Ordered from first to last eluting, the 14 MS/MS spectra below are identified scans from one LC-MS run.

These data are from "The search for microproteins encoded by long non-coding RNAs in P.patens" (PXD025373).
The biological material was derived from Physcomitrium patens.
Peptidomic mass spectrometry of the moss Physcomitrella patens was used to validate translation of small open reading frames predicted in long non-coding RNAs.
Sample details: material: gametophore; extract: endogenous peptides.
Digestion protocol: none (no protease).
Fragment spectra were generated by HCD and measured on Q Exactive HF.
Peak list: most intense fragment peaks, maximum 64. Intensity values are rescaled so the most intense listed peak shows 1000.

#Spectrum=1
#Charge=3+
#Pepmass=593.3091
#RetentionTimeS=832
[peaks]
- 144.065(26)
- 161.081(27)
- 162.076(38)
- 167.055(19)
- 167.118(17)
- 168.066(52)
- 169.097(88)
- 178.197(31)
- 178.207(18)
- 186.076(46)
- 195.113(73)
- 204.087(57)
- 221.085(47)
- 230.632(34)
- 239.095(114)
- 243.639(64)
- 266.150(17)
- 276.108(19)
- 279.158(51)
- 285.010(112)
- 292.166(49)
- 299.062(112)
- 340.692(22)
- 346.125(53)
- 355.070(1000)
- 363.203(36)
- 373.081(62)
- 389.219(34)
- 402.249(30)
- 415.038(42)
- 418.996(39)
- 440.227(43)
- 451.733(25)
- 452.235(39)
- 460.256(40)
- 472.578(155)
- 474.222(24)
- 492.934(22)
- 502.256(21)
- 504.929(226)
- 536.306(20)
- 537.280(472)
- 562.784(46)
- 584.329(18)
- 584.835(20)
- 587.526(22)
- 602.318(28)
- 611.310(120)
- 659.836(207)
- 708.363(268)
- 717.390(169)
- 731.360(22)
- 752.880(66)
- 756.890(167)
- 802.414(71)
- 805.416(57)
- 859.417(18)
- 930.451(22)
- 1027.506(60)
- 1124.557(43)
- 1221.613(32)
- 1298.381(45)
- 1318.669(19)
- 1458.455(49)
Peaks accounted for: 169.097 [b2] | 266.150 [b3] | 292.166 [internal-PPP] | 346.125 [y3] | 363.203 [b4] | 389.219 [internal-PPPP] | 460.256 [b5] | 474.222 [y4] | 504.929 [y14 3+] | 537.280 [y15 3+] | 562.784 [y10 2+] | 602.318 [y5] | 611.310 [y11 2+] | 659.836 [y12 2+] | 708.363 [y13 2+] | 731.360 [y6] | 756.890 [y14 2+] | 805.416 [y15 2+] | 859.417 [y7] | 930.451 [y8] | 1027.506 [y9] | 1124.557 [y10] | 1221.613 [y11] | 1318.669 [y12]
Proposed peptide: PAPPPPPPPAQEKKPDD (0.99)
Stretches of unproven order: P1-A2, P15-D17

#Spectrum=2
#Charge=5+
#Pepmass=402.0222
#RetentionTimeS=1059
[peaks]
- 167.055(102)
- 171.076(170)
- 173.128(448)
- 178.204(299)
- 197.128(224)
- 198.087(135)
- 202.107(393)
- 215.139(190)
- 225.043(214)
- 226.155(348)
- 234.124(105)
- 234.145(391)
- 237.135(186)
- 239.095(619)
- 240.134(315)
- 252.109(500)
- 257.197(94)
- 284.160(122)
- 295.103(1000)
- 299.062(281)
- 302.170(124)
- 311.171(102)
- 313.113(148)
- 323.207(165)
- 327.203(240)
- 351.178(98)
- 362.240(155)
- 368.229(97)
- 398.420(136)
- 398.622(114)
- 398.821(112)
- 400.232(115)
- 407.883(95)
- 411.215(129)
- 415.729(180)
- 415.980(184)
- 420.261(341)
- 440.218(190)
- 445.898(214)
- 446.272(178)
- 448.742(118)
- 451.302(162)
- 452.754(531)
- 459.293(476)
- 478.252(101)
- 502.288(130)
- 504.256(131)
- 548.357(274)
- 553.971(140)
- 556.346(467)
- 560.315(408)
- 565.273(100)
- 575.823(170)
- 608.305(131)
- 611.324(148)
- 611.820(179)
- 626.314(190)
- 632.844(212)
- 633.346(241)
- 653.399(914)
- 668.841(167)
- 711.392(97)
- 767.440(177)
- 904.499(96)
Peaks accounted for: 198.087 [b2-H2O] | 234.145 [y2] | 302.170 [y8 3+] | 311.171 [b3-H2O] | 323.207 [internal-PPK] | 327.203 [y6 2+] | 351.178 [internal-VHN] | 362.240 [y3] | 398.420 [parent-H2O 5+] | 398.622 [parent-NH3 5+] | 398.821 [parent-NH3 5+ iso1] | 420.261 [internal-PPPK] | 440.218 [b4-H2O] | 451.302 [internal-PPKK] | 452.754 [y8 2+] | 459.293 [y4] | 502.288 [y9 2+] | 548.357 [internal-PPPKK] | 556.346 [y5] | 575.823 [y10 2+] | 611.324 [b11-H2O 2+] | 611.820 [b11-NH3 2+] | 626.314 [b6-NH3] | 632.844 [y11 2+] | 633.346 [y11 2+ iso1] | 653.399 [y6] | 668.841 [b12-NH3 2+] | 767.440 [y7] | 904.499 [y8]
Proposed peptide: QSIEKGVNFVHNPPPKKS (0.99)
Stretches of unproven order: Q1-V7, K17-S18

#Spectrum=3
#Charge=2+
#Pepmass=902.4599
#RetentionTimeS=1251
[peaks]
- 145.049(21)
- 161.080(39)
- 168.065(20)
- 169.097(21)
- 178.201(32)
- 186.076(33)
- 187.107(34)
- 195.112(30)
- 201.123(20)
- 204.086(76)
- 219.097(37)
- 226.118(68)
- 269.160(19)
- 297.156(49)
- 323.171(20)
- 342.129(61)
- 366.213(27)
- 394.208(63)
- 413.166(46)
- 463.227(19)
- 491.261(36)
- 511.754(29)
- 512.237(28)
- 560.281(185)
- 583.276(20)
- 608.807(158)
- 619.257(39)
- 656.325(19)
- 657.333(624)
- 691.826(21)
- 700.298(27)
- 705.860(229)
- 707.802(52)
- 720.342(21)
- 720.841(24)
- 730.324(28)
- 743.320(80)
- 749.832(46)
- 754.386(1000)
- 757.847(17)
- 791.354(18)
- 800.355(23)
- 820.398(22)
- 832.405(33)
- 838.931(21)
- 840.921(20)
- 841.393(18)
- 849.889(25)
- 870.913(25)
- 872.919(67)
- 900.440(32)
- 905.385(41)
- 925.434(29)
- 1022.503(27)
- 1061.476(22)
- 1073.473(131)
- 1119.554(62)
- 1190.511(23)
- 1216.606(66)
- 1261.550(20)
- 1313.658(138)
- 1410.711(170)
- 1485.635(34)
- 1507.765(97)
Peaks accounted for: 169.097 [internal-AP] | 195.112 [internal-PP] | 226.118 [b3] | 269.160 [a4] | 297.156 [b4] | 366.213 [a5] | 394.208 [b5] | 463.227 [y10 2+] | 491.261 [b6] | 511.754 [y11 2+] | 560.281 [y12 2+] | 608.807 [y13 2+] | 657.333 [y14 2+] | 705.860 [y15 2+] | 754.386 [y16 2+] | 1022.503 [y11] | 1119.554 [y12] | 1216.606 [y13] | 1313.658 [y14] | 1410.711 [y15] | 1507.765 [y16]
Proposed peptide: GAPAPPPPPPPPSGGRPNSG (0.90)
Stretches of unproven order: G1-P3, P11-G20

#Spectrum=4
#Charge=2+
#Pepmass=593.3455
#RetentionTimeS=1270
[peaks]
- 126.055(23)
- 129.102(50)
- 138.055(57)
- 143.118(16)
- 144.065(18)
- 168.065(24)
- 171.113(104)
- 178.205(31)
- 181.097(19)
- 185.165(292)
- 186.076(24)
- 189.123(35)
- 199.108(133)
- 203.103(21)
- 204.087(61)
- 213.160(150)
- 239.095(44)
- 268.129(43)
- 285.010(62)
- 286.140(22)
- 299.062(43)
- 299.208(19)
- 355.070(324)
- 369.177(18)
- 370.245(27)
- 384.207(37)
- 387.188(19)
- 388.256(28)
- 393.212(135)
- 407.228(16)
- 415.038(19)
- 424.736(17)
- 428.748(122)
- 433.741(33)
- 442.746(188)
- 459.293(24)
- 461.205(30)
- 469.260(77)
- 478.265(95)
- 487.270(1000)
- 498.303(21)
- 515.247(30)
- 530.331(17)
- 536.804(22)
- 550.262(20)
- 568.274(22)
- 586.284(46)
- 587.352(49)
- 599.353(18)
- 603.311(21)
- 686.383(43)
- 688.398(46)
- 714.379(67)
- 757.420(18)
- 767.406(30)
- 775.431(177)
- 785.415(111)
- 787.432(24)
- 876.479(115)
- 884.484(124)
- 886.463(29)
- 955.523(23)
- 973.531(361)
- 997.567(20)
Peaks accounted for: 171.113 [y2-H2O] | 181.097 [internal-PT-H2O] | 185.165 [a2] | 189.123 [y2] | 199.108 [internal-PT] | 213.160 [b2] | 268.129 [internal-PTS-H2O] | 286.140 [internal-PTS] | 299.208 [internal-KAV] | 370.245 [y4-H2O] | 387.188 [internal-PTST] | 388.256 [y4] | 459.293 [y5] | 478.265 [y11-H2O 2+] | 487.270 [y11 2+] | 515.247 [internal-PTSTGA] | 530.331 [y6] | 536.804 [y12 2+] | 587.352 [y7] | 688.398 [y8] | 757.420 [y9-H2O] | 775.431 [y9] | 876.479 [y10] | 955.523 [y11-H2O] | 973.531 [y11] | 997.567 [b11]
Proposed peptide: IVPTSTGAAKAVA (0.99)
Stretches of unproven order: K10-A11, V12-A13

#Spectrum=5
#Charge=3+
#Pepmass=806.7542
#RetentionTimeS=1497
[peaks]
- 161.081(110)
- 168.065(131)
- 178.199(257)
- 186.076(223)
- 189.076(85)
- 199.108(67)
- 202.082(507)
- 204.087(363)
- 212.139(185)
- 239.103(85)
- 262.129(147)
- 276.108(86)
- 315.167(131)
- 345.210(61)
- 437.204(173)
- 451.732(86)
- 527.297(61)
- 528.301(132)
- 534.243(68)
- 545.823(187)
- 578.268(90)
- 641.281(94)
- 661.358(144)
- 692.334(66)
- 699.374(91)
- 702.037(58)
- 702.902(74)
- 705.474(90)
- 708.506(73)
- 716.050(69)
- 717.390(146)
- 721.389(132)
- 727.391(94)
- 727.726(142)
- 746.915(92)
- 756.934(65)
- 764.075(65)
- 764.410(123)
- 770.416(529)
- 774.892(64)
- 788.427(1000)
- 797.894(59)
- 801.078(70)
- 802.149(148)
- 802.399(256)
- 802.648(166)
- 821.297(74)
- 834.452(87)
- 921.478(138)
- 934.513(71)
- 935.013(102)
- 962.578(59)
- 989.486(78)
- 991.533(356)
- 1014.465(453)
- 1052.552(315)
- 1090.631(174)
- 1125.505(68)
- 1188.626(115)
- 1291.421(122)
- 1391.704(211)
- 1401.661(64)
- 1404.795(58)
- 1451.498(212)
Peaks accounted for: 202.082 [b2] | 239.103 [y2] | 315.167 [b3] | 437.204 [y4] | 578.268 [internal-PTGAHN] | 702.037 [y21 3+] | 702.902 [b14 2+] | 801.078 [parent-NH3 3+] | 934.513 [b19 2+] | 935.013 [b19 2+ iso1] | 991.533 [b20 2+] | 1014.465 [y10] | 1052.552 [y21 2+] | 1125.505 [y11-NH3] | 1404.795 [b14]
Proposed peptide: SNLPGLKKPAAAQQPTGAHNPTYG (0.90)
Stretches of unproven order: S1-N2, P4-Q14, P15-H19, P21-T22, Y23-G24

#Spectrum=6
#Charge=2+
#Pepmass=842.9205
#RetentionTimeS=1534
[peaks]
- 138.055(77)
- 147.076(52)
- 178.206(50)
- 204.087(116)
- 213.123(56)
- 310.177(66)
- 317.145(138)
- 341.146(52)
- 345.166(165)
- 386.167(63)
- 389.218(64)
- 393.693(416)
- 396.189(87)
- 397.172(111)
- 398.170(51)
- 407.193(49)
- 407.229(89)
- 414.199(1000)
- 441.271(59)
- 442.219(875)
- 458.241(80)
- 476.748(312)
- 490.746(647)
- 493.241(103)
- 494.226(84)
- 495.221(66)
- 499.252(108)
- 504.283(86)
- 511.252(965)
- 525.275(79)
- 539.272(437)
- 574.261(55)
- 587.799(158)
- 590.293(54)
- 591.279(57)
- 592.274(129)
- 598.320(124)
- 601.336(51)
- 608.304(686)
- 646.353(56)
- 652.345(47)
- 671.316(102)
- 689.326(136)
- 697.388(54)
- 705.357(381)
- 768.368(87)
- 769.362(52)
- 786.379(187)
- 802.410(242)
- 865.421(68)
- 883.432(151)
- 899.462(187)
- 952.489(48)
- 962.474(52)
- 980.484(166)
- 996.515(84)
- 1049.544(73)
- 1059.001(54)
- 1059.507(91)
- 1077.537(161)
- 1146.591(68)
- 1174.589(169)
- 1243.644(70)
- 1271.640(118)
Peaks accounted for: 317.145 [y3] | 341.146 [b3] | 389.218 [internal-PPPP] | 396.189 [y4-H2O] | 397.172 [y4-NH3] | 398.170 [b4] | 414.199 [y4] | 493.241 [y5-H2O] | 494.226 [y5-NH3] | 495.221 [b5] | 511.252 [y5] | 574.261 [b6-H2O] | 590.293 [y6-H2O] | 591.279 [y6-NH3] | 592.274 [b6] | 608.304 [y6] | 671.316 [b7-H2O] | 689.326 [b7] | 705.357 [y7] | 768.368 [b8-H2O] | 786.379 [b8] | 802.410 [y8] | 865.421 [b9-H2O] | 883.432 [b9] | 899.462 [y9] | 952.489 [a10] | 962.474 [b10-H2O] | 980.484 [b10] | 996.515 [y10] | 1049.544 [a11] | 1077.537 [b11] | 1146.591 [a12] | 1174.589 [b12] | 1243.644 [a13] | 1271.640 [b13]
Proposed peptide: PDQGPPPPPPPPPPPSN (0.99)
Stretches of unproven order: P1-Q3, P15-N17

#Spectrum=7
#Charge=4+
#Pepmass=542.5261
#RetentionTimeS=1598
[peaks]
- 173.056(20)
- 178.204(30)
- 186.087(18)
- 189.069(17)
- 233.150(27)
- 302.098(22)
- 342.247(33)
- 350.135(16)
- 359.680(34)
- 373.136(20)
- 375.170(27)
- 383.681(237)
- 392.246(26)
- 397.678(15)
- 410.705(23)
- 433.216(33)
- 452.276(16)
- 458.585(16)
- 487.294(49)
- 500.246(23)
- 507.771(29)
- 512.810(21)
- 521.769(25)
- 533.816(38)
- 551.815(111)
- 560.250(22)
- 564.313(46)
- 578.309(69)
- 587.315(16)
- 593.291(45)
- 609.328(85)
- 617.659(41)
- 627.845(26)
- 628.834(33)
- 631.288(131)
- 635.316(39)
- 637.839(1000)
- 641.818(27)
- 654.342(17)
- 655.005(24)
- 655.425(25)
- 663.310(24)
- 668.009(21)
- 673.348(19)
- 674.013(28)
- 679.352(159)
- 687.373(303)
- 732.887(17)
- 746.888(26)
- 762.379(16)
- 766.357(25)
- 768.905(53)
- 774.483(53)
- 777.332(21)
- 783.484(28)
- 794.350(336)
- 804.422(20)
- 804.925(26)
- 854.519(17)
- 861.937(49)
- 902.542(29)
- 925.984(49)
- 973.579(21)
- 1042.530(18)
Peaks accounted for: 173.056 [internal-GD] | 186.087 [internal-GQ] | 189.069 [b2] | 233.150 [y2] | 302.098 [internal-GDE] | 350.135 [internal-DAY] | 373.136 [internal-GDEA] | 397.678 [b7 2+] | 458.585 [y13 3+] | 487.294 [y9 2+] | 551.815 [y10 2+] | 560.250 [b5] | 609.328 [y11 2+] | 617.659 [y17 3+] | 628.834 [y12-H2O 2+] | 631.288 [b6] | 637.839 [y12 2+] | 679.352 [y19 3+] | 687.373 [y13 2+] | 766.357 [a7] | 768.905 [y14 2+] | 774.483 [y7] | 777.332 [b7-NH3] | 794.350 [b7] | 804.422 [y15 2+] | 804.925 [y15 2+ iso1] | 861.937 [y16 2+] | 902.542 [y8] | 925.984 [y17 2+] | 973.579 [y9]
Proposed peptide: MGQKDAYVGDEAQSKRGILT (0.99)
Stretches of unproven order: S14-I18, L19-T20

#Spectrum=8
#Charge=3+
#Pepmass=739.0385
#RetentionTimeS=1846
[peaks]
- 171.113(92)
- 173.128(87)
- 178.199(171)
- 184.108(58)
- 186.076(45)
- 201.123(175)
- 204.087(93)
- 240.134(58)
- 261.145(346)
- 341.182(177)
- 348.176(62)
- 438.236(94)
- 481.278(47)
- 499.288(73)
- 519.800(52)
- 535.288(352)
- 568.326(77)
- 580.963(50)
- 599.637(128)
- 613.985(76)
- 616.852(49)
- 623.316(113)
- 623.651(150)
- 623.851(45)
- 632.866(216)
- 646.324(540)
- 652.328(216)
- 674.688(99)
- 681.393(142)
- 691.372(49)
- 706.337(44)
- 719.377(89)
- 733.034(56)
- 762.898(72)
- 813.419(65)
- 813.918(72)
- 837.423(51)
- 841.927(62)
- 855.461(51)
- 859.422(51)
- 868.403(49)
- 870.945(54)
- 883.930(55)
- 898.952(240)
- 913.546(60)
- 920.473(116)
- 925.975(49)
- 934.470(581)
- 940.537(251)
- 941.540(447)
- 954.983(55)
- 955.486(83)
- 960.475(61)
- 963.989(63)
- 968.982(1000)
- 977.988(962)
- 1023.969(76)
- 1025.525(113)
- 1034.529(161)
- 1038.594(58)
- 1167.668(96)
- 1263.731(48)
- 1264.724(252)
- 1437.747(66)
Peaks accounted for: 171.113 [b2] | 173.128 [internal-SL-CO] | 201.123 [internal-SL] | 261.145 [y2] | 348.176 [y3] | 481.278 [b5-H2O] | 499.288 [b5] | 719.377 [b14 2+] | 733.034 [parent-H2O 3+] | 762.898 [b15 2+] | 813.419 [b16 2+] | 813.918 [b16 2+ iso1] | 841.927 [b17 2+] | 855.461 [b9] | 859.422 [y10-H2O] | 898.952 [b19 2+] | 934.470 [b20 2+] | 968.982 [b21-H2O 2+] | 977.988 [b21 2+] | 1025.525 [b22-H2O 2+] | 1034.529 [b22 2+] | 1437.747 [b14]
Proposed peptide: AVEKAGLADKMSHVSTGGGASLE (0.99)
Stretches of unproven order: A1-V2, E3-A5, G6-D9, K10-V14

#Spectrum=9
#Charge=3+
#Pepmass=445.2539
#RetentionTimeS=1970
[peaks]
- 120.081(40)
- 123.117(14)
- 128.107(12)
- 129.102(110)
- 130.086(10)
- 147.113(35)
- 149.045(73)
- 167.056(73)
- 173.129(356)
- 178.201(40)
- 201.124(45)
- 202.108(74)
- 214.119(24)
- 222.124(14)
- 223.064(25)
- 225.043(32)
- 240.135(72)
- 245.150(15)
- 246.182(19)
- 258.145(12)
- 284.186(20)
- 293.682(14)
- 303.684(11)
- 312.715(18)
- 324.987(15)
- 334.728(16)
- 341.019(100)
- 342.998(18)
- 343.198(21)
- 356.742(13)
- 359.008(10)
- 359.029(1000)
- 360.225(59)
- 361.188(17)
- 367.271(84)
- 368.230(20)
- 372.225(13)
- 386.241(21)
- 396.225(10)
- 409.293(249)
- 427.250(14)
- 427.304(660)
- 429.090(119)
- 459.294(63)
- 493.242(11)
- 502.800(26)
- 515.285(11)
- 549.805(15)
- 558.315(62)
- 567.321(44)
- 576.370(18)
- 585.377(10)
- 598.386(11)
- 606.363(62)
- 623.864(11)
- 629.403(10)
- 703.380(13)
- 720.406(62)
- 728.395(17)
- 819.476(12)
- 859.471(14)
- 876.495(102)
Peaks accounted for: 120.081 [Imm-F] | 129.102 [y1-H2O] | 130.086 [y1-NH3] | 147.113 [y1] | 173.129 [a2] | 201.124 [b2] | 246.182 [y2] | 258.145 [b5 2+] | 303.684 [y5 2+] | 343.198 [y3-NH3] | 360.225 [y3] | 361.188 [internal-VNF] | 459.294 [y4] | 502.800 [y9 2+] | 515.285 [b5] | 558.315 [y10-H2O 2+] | 567.321 [y10 2+] | 606.363 [y5] | 623.864 [y11 2+] | 703.380 [y6-NH3] | 720.406 [y6] | 728.395 [b7] | 819.476 [y7] | 859.471 [y8-NH3] | 876.495 [y8]
Proposed peptide: SIEKGVNFVNVK (0.99)
Stretches of unproven order: none

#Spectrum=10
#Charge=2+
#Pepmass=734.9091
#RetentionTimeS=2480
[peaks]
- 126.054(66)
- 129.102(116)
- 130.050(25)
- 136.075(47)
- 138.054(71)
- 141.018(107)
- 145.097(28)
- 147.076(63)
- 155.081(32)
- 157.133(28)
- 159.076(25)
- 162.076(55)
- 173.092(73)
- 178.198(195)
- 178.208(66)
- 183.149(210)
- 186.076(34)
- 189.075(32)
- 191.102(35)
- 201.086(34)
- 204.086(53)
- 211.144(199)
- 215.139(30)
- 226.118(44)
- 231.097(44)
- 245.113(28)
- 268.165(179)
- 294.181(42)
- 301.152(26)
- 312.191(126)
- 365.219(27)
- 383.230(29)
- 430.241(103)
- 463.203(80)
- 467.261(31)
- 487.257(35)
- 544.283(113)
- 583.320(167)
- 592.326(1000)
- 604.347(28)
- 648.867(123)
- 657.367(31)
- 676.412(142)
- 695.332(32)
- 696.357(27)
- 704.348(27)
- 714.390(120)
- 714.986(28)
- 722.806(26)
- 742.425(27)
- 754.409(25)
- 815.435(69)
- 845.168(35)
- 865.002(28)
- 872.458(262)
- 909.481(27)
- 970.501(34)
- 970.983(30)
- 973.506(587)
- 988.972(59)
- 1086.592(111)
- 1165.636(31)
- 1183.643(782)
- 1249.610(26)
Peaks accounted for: 145.097 [a2] | 155.081 [b2-H2O] | 159.076 [internal-TG] | 173.092 [b2] | 183.149 [internal-IP-CO] | 211.144 [internal-IP] | 215.139 [internal-TI] | 268.165 [b3-H2O] | 294.181 [internal-TIP-H2O] | 312.191 [internal-TIP] | 365.219 [b4-H2O] | 383.230 [b4] | 430.241 [y4] | 487.257 [y10 2+] | 544.283 [y5] | 583.320 [y12-H2O 2+] | 592.326 [y12 2+] | 648.867 [y13 2+] | 657.367 [y6] | 714.390 [y7] | 815.435 [y8] | 872.458 [y9] | 973.506 [y10] | 1086.592 [y11] | 1165.636 [y12-H2O] | 1183.643 [y12]
Proposed peptide: ATIPITGTGINPARS (0.99)
Stretches of unproven order: A1-T2, P12-S15

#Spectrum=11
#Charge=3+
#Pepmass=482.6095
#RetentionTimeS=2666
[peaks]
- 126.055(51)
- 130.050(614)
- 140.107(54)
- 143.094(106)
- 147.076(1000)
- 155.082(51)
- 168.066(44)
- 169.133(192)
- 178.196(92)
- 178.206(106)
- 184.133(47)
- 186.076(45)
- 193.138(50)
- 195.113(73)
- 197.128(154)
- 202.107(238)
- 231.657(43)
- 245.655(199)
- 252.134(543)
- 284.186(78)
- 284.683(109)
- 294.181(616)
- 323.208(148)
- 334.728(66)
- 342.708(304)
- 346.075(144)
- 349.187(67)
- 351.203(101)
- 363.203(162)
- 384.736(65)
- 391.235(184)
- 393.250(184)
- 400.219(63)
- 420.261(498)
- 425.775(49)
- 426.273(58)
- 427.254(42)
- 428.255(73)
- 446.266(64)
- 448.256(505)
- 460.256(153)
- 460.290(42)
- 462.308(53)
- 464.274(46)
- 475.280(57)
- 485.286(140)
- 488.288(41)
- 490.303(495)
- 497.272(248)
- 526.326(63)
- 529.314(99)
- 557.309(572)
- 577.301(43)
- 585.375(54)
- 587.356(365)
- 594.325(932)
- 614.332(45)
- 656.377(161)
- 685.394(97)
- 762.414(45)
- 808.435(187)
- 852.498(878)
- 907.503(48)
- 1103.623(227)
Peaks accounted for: 130.050 [y1-NH3] | 147.076 [y1] | 155.082 [internal-PG] | 169.133 [a2] | 195.113 [internal-PP] | 197.128 [b2] | 252.134 [internal-PPG] | 294.181 [internal-PVP] | 349.187 [internal-PPGP] | 351.203 [internal-PGPV] | 363.203 [internal-PPPA] | 391.235 [internal-PVPP] | 393.250 [b4] | 400.219 [y4] | 448.256 [internal-PPGPV] | 460.256 [internal-PPPPA] | 462.308 [a5] | 488.288 [internal-PVPPP] | 490.303 [b5] | 497.272 [y5] | 557.309 [internal-PPPPPA] | 577.301 [y6-NH3] | 587.356 [b6] | 594.325 [y6] | 762.414 [y8] | 852.498 [b9] | 1103.623 [b12]
Proposed peptide: VPVPPPPPAPPGPVQ (0.95)
Stretches of unproven order: V1-P2, V3-P4, P8-A9, P13-V14

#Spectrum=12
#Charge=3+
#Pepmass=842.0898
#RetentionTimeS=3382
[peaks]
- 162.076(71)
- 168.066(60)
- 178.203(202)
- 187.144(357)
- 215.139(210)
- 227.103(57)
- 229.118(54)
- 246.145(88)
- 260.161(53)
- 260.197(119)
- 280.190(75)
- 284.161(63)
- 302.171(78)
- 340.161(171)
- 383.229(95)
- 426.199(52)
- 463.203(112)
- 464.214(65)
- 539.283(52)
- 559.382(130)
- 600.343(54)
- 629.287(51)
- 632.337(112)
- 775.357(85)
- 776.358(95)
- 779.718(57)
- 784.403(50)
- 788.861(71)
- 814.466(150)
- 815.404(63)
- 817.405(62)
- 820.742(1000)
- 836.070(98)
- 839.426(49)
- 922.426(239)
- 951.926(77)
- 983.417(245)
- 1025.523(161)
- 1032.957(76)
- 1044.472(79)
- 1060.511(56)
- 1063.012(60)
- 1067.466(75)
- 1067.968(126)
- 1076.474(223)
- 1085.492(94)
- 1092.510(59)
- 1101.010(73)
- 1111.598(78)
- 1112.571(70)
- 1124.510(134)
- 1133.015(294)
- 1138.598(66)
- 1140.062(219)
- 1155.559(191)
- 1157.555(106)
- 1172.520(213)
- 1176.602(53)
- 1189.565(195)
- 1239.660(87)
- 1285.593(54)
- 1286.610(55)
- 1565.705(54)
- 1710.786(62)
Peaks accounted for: 187.144 [a2] | 215.139 [b2] | 229.118 [y2-NH3] | 246.145 [y2] | 284.161 [b3-H2O] | 302.171 [b3] | 383.229 [b4-H2O] | 426.199 [internal-PEAQ] | 539.283 [internal-PEAQL] | 775.357 [y7] | 814.466 [b8] | 922.426 [y8] | 1085.492 [y9] | 1111.598 [b11] | 1140.062 [b21 2+] | 1155.559 [y21 2+] | 1172.520 [y10] | 1239.660 [b12] | 1285.593 [y11] | 1710.786 [y15]
Proposed peptide: TISVGDKLPEAQLSYFDKDGNVQ (0.90)
Stretches of unproven order: T1-I2, V4-L8, P9-A11, D17-N21, V22-Q23

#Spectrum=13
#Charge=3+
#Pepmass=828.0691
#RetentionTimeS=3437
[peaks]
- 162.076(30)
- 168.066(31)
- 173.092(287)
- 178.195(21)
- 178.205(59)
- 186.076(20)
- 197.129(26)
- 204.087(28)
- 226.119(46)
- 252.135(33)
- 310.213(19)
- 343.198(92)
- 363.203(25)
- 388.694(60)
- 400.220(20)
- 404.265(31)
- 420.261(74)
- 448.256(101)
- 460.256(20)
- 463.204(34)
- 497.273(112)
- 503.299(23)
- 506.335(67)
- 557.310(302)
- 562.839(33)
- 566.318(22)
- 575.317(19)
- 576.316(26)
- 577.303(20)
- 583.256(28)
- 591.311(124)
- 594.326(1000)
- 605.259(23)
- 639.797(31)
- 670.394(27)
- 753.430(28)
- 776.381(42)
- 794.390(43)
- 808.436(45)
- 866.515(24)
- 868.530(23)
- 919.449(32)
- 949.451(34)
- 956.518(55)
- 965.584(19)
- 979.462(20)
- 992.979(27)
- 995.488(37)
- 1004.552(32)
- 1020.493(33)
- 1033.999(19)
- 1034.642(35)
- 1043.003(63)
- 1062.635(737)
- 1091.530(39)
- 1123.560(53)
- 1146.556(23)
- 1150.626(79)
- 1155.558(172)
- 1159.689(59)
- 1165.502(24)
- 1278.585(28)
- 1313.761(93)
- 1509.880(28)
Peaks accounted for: 173.092 [y2] | 583.256 [b10 2+] | 605.259 [b5] | 639.797 [b11 2+] | 794.390 [y21 3+] | 949.451 [y8] | 1020.493 [y9] | 1033.999 [b18-H2O 2+] | 1043.003 [b18 2+] | 1091.530 [y10] | 1146.556 [b20-H2O 2+] | 1155.558 [b20 2+] | 1165.502 [b10] | 1278.585 [b11]
Proposed peptide: TPDYQTKDTDILAAFRM[+15.9949]TPQPG (0.90)
Stretches of unproven order: P2-Q5, T6-D10, F15-T18, P19-Q20, P21-G22
Apparently also in the isolation window: LPVPVPPPPPAPPGPVQ (2+, m/z 828.48): 310.213 [b3] | 343.198 [y3] | 400.220 [y4] | 497.273 [y5] | 506.335 [b5] | 594.326 [y6] | 956.518 [y10] | 1062.635 [b11] | 1150.626 [y12] | 1159.689 [b12] | 1313.761 [b14] | 1509.880 [b16]

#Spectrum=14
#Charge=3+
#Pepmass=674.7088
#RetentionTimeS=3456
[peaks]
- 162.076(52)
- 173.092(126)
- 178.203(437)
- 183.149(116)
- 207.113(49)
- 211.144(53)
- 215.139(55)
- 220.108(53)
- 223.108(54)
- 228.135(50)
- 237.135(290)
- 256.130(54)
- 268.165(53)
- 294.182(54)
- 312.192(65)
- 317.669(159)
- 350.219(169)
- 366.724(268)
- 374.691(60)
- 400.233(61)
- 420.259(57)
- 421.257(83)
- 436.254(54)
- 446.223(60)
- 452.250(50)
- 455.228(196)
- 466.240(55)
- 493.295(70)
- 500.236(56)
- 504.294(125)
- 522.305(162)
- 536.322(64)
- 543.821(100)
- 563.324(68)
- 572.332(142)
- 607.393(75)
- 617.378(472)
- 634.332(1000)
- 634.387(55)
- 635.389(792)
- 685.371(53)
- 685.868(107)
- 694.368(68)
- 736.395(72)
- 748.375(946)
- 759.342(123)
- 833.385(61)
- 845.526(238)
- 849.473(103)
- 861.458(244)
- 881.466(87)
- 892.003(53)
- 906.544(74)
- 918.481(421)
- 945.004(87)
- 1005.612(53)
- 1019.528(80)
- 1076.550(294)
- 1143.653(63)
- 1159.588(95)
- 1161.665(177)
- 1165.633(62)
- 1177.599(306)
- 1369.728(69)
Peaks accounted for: 173.092 [internal-AT] | 183.149 [internal-IP-CO] | 211.144 [internal-IP] | 215.139 [internal-TI] | 223.108 [y2] | 228.135 [internal-IN] | 237.135 [b2] | 294.182 [internal-TIP-H2O] | 312.192 [internal-TIP] | 317.669 [y6 2+] | 350.219 [b3] | 366.724 [b7 2+] | 374.691 [y7 2+] | 421.257 [b4] | 466.240 [y4] | 493.295 [b10-H2O 2+] | 504.294 [b5-H2O] | 522.305 [b5] | 543.821 [b11-H2O 2+] | 572.332 [b12-H2O 2+] | 607.393 [a6] | 617.378 [b6-H2O] | 634.332 [y6] | 635.389 [b6] | 685.371 [y14-H2O 2+] | 694.368 [y14 2+] | 748.375 [y7] | 845.526 [b8] | 861.458 [y8] | 892.003 [b18-NH3 2+] | 918.481 [y9] | 1019.528 [y10] | 1076.550 [y11] | 1143.653 [b12-H2O] | 1159.588 [y12-H2O] | 1161.665 [b12] | 1177.599 [y12] | 1369.728 [y14-H2O]
Proposed peptide: VHLATIPITGTGINPARSFG (0.99)
Stretches of unproven order: V1-H2, P15-A16, R17-S18, F19-G20